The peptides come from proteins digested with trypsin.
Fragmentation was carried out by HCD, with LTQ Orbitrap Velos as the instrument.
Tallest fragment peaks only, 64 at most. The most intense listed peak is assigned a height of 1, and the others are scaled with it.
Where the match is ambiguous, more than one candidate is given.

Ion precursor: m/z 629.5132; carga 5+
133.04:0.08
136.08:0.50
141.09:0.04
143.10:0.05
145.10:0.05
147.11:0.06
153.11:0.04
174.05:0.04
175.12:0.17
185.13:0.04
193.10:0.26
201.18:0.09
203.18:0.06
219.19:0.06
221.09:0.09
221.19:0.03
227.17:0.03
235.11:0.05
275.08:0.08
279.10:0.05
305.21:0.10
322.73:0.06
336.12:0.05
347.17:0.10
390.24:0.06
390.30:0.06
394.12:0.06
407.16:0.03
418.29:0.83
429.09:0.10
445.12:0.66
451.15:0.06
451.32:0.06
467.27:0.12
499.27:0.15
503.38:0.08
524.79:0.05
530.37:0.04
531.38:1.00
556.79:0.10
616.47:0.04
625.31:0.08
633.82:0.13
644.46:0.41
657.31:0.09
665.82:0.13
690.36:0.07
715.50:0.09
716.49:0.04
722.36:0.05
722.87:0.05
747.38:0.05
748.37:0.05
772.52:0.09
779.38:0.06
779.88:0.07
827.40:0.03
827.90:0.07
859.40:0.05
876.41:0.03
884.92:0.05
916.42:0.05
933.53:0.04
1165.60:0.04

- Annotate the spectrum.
  * 531.38 = b_2
* 418.29 = b_1
* 136.08 = immonium Y
* 644.46 = b_3
* 193.10 = int GY-CO
* 175.12 = y_1
* 499.27 = y_6^2+
* 665.82 = y_8^2+
* 633.82 = y_8-CH4SO^2+
* 467.27 = y_6-CH4SO^2+
* 305.21 = cleaved tag
* 347.17 = y_3
* 556.79 = y_7^2+
* 772.52 = b_5
* 221.09 = int GY
* 657.31 = y_8-NH3^2+
* 715.50 = b_4
* 133.04 = immonium C(cam)
* 275.08 = int NC(cam)
* 503.38 = a_2
* 779.88 = y_10^2+ isotope
* 690.36 = y_9-CH4SO^2+
* 390.30 = a_1
* 390.24 = y_4^2+
* 779.38 = y_10^2+
* 394.12 = int YDD
* 451.15 = int GYDD
* 722.87 = y_9^2+ isotope
* 524.79 = y_7-CH4SO^2+
* 859.40 = y_11^2+
* 747.38 = y_10-CH4SO^2+
* 722.36 = y_9^2+
* 916.42 = y_12^2+
* 336.12 = int GYD
* 279.10 = int YD
* 933.53 = y_6-CH4SO
* 616.47 = a_3
* 716.49 = b_4 isotope
* 185.13 = int LA
* 227.17 = int LL
* 407.16 = int AGYD
* 827.40 = y_11-CH4SO^2+

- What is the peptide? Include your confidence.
  (itraq8)-LLLAGYDDFNC(cam)NIW(diox)DAM(ox)K(itraq8)GDR
Confidence in the match: 0.90
Alternative assignments: nothing close

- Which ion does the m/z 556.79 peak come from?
  The ion at m/z 556.79 is y_7^2+, corresponding to the last 7 residues (DAMKGDR), charge 2+.

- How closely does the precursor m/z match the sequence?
  m/z calculated: 629.5135. Resulting error: -0.5 ppm.

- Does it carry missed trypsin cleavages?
  1: after K18.

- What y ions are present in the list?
  y1, y3, y4, y6, y7, y8, y9, y10, y11 and y12.